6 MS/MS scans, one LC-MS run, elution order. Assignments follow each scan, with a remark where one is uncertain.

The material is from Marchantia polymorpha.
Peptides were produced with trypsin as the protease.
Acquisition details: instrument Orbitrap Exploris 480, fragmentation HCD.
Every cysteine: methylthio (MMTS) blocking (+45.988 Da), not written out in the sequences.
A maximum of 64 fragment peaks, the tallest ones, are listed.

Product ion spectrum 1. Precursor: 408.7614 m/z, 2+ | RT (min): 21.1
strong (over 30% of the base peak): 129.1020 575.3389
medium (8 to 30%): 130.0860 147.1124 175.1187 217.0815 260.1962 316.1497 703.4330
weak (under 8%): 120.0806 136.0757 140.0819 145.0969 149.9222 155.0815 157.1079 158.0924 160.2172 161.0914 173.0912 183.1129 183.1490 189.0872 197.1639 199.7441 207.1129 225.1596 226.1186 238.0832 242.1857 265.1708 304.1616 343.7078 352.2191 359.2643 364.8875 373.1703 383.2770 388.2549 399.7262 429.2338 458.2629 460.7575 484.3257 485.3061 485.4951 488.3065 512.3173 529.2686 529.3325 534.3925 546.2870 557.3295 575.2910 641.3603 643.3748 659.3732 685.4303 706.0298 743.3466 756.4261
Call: LKSEVLK
Certainty: 98%
Lower-ranked matches: none
Identified fragments:
* 129.1020 = y1-H2O
* 130.0860 = y1-NH3
* 147.1124 = y1
* 225.1596 = b2-NH3
* 242.1857 = b2
* 260.1962 = y2
* 316.1497 = internal SEV
* 343.7078 = y6-NH3 2+
* 352.2191 = y6 2+
* 359.2643 = y3
* 429.2338 = internal SEVL
* 458.2629 = b4
* 488.3065 = y4
* 529.3325 = a5
* 557.3295 = b5
* 575.3389 = y5
* 703.4330 = y6

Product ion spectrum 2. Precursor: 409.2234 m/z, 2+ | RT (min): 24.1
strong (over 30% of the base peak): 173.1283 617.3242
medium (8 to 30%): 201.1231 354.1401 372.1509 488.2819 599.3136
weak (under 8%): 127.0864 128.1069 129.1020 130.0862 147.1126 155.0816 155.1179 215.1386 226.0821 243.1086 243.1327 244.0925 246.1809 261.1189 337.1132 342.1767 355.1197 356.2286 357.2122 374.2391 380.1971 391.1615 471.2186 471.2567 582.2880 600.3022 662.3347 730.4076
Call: SLENQVK
Certainty: 98%
Lower-ranked matches: none
Identified fragments:
* 129.1020 = y1-H2O
* 130.0862 = y1-NH3
* 147.1126 = y1
* 173.1283 = a2
* 201.1231 = b2
* 215.1386 = internal LE-CO
* 226.0821 = internal EN-H2O
* 243.1086 = internal NQ
* 243.1327 = internal LE
* 244.0925 = internal EN
* 246.1809 = y2
* 342.1767 = internal NQV
* 354.1401 = internal ENQ-H2O
* 356.2286 = y3-H2O
* 357.2122 = y3-NH3
* 372.1509 = internal ENQ
* 374.2391 = y3
* 471.2186 = internal ENQV
* 471.2567 = y4-NH3
* 488.2819 = y4
* 599.3136 = y5-H2O
* 600.3022 = y5-NH3
* 617.3242 = y5
* 730.4076 = y6

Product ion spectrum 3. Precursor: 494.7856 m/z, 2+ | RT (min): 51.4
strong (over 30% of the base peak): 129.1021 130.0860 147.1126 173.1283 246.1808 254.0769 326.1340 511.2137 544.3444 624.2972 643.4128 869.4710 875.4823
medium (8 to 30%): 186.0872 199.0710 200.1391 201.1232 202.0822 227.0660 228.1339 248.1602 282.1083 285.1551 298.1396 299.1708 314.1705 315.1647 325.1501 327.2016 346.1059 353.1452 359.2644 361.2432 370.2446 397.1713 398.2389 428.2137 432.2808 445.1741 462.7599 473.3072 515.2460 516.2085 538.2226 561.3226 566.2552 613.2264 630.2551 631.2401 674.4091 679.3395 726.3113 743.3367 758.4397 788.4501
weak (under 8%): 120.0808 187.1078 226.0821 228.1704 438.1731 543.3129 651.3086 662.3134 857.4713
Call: LSNIEAITK
Certainty: 99%
Lower-ranked matches: none
Identified fragments:
* 129.1021 = y1-H2O
* 130.0860 = y1-NH3
* 147.1126 = y1
* 173.1283 = a2
* 201.1232 = b2
* 248.1602 = y2
* 298.1396 = b3-NH3
* 314.1705 = internal IEA
* 315.1647 = b3
* 361.2432 = y3
* 428.2137 = internal NIEA
* 432.2808 = y4
* 543.3129 = y5-H2O
* 561.3226 = y5
* 674.4091 = y6
* 788.4501 = y7
* 857.4713 = y8-H2O
* 875.4823 = y8

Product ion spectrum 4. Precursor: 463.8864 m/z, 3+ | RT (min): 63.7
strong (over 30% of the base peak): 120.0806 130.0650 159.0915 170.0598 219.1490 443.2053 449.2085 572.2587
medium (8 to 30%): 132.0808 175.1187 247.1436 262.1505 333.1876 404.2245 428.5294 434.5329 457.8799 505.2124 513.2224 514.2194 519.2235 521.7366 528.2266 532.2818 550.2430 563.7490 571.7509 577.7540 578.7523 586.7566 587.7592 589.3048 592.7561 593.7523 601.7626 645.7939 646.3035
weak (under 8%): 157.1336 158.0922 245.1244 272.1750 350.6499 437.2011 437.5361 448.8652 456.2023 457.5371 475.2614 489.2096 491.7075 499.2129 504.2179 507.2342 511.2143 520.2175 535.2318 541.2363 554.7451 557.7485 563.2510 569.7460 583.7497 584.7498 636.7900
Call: no reliable match

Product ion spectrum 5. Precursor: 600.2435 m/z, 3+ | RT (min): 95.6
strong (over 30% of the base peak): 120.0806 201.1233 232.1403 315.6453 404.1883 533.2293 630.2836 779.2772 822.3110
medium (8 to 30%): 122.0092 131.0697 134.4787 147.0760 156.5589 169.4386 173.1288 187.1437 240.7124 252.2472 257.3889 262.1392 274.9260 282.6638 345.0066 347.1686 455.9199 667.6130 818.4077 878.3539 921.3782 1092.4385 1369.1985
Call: not identified

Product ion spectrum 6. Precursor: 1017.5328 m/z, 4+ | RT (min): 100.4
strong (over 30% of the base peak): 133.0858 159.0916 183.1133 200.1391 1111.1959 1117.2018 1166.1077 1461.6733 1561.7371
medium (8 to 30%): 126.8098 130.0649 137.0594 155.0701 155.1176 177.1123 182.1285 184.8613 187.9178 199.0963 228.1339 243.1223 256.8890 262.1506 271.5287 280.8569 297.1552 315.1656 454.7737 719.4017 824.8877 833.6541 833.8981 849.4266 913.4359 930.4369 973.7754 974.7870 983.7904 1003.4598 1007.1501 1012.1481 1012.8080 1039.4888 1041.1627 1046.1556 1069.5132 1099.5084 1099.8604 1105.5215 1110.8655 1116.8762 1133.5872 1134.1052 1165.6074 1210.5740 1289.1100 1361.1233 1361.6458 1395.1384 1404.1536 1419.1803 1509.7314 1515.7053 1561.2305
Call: no peptide assigned